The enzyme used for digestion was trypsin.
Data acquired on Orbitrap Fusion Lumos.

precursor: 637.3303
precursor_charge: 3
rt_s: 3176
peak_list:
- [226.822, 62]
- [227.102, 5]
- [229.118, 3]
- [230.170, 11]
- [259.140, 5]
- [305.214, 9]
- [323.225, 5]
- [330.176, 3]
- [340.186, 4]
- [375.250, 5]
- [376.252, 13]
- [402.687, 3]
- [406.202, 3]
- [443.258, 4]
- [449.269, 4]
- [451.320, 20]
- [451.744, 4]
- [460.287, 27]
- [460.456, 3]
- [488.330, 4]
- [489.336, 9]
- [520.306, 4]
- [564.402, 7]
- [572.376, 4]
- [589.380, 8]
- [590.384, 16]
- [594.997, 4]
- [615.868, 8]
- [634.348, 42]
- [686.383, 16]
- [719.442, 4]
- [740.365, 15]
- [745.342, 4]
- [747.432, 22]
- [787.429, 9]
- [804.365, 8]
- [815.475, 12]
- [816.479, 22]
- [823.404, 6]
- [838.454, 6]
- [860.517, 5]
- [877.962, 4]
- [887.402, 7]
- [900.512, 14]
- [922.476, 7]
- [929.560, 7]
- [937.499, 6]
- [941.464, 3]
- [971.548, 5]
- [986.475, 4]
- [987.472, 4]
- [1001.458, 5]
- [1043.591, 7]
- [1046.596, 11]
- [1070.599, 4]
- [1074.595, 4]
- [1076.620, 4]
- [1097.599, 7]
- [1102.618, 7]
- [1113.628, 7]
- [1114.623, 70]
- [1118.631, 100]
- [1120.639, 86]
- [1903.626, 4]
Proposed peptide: (tmtpro)-GSANILVM(ox)PNM(ox)EAAR
Confidence: 90%
PTMs: a TMTpro tag on the N-terminus, oxidation on M8 and oxidation on M11
Monoisotopic mass: 1908.9722 Da
Matched intensity: 16%
Cleavages seen: 6 of 14
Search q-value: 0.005
Neutral mass: 1908.969 Da
Fragment ions: 634.348 is b4, 747.432 is b5, 740.365 is y7-CH4SO, 305.214 is intact tag, 804.365 is y7, 887.402 is y8-CH4SO, 860.517 is b6, 520.306 is b3, 449.269 is b2, 987.472 is y9-CH4SO 13C, 986.475 is y9-CH4SO, 719.442 is a5, 402.687 is y7 2+